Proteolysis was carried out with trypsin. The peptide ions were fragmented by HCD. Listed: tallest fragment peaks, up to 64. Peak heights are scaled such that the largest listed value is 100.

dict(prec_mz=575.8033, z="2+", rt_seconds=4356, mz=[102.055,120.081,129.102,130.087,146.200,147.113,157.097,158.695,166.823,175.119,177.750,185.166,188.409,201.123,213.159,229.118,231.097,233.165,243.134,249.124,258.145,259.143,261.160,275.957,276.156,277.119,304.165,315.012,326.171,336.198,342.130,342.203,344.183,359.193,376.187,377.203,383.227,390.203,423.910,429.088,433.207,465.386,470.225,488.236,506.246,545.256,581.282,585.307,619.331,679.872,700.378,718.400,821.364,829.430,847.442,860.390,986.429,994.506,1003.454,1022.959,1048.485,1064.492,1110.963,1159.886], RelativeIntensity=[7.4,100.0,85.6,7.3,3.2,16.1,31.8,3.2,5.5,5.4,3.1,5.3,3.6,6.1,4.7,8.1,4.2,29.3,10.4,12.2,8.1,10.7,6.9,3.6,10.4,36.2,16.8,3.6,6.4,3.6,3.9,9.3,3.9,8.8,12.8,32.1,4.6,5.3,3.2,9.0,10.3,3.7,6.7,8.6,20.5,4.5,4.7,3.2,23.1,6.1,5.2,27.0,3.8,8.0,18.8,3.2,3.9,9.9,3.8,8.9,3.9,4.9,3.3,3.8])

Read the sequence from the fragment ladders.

Precursor m/z = 575.8033, charge = 2+, neutral mass = 1149.592 Da.

In the y series, reading runs from the C-terminus and begins at water plus a proton (19.018):
y1 147.113: +128.095 = K
y2 276.156: +129.043 = E
y3 377.203: +101.047 = T
y4 506.246: +129.043 = E
y5 619.331: +113.085 = L/I
y6 718.400: +99.069 = V
y7 847.442: +129.042 = E
y8 994.506: +147.064 = F
The last y ion falls 156.09 short of MH+, which corresponds to tentatively R, or G + V, order unknown

Beginning at a proton (1.007), read the b ions from the N-terminus:
b(n) 157.097: +156.090 = tentatively R, or G + V, order unknown
b(n) 304.165: +147.068 = F
b(n) 433.207: +129.042 = E

The steps fix <156.090>FEVLETEK, where a mass stands for residues that they leave open. Each L may be isoleucine.

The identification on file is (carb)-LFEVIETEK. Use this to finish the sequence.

156.090 Da is (carb)-L, whose residues add up to 156.090.
Calculated mass 1149.592 Da; observed 1149.592 Da.

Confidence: 0.99
Interpreted peaks:
m/z 102.055: immonium E
m/z 120.081: immonium F
m/z 129.102: a1
m/z 130.087: y1-NH3
m/z 147.113: y1
m/z 157.097: b1
m/z 185.166: internal-VI-CO
m/z 201.123: internal-EV-CO
m/z 213.159: internal-VI
m/z 229.118: internal-EV
m/z 231.097: internal-ET
m/z 243.134: internal-IE
m/z 249.124: internal-FE-CO
m/z 258.145: y2-H2O
m/z 276.156: y2
m/z 277.119: internal-FE
m/z 304.165: b2
m/z 326.171: internal-IET-H2O
m/z 342.203: internal-EVI
m/z 344.183: internal-IET
m/z 359.193: y3-H2O
m/z 376.187: internal-FEV
m/z 377.203: y3
m/z 433.207: b3
m/z 488.236: y4-H2O
m/z 506.246: y4
m/z 619.331: y5
m/z 718.400: y6
m/z 829.430: y7-H2O
m/z 847.442: y7
m/z 994.506: y8